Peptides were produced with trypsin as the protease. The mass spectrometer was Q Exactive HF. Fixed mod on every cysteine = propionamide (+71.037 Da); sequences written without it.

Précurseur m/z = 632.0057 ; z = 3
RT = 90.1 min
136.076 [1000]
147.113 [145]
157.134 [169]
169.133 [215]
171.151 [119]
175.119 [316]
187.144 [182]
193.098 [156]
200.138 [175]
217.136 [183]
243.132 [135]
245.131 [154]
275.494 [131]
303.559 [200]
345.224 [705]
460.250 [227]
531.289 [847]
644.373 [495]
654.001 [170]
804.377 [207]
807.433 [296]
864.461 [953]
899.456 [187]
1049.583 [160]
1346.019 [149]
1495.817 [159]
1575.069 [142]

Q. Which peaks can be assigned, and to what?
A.
y1 +R 175.119
y3 +GL 345.224
y4 +D 460.250
y5 +A 531.289
y6 +L 644.373
y7 +Y 807.433
y8 +G 864.461
b2 +LM 245.131
b7 804.377
b8-H2O 899.456
a2 217.136
int. LE 243.132
Y immonium 136.076

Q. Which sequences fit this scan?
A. {"LMTLEDTLLGYLADGLR": "99%"}